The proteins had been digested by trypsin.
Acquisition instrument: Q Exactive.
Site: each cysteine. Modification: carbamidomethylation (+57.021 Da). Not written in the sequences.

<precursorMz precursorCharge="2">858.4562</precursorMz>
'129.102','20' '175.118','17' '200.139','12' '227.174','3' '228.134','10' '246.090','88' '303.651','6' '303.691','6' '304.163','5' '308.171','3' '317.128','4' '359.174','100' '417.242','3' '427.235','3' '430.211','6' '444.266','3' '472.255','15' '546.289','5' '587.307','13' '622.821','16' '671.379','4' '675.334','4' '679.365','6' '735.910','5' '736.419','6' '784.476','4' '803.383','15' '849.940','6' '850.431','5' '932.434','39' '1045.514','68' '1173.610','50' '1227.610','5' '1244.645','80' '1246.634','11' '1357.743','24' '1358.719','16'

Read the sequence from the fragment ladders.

Since the precursor at m/z 858.4562 has charge 2+, its neutral mass is 1714.898 Da.

y series, C-terminal end first, starting from the mass of water plus a proton (19.018):
y1 175.118: +156.100 = R
y2 304.163: +129.045 = E
y3 417.242: +113.079 = L/I
y4 546.289: +129.047 = E
y5 675.334: +129.045 = E
y6 803.383: +128.049 = Q
y7 932.434: +129.051 = E
y8 1045.514: +113.080 = L/I
y9 1173.610: +128.096 = K
y10 1244.645: +71.035 = A
y11 1357.743: +113.098 = L/I
From the final y ion to the full peptide (MH+): 358.16 = a stretch that the mass alone does not identify

With a proton (1.007) as the starting point, the b ladder from the N-terminus reads:
b2 246.090: +245.083 = a mass that would fit M + N
b3 359.174: +113.084 = L/I
b4 472.255: +113.081 = L/I
b6 671.379: +199.124 = a mass that would fit A + K
b7 784.476: +113.097 = L/I

What the steps support is [245.083 Da]LLAKLEQEELER; they leave the rest open. Read L as L or I.

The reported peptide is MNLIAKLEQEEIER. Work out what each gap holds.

245.083: MN, 245.083 by calculation
Whole peptide: calculated 1714.892 Da, measured 1714.898.

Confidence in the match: 0.99
Ion assignments:
mz,ion
175.118,y1
304.163,y2
417.242,y3
546.289,y4
675.334,y5
803.383,y6
932.434,y7
1045.514,y8
1173.610,y9
587.307,y9++
1244.645,y10
622.821,y10++
1357.743,y11
679.365,y11++
735.910,y12++
246.090,b2
359.174,b3
472.255,b4
671.379,b6
784.476,b7
1227.610,y10-NH3
444.266,a4
849.940,parent-NH3++
200.139,internal-AK
227.174,internal-LI
228.134,internal-NL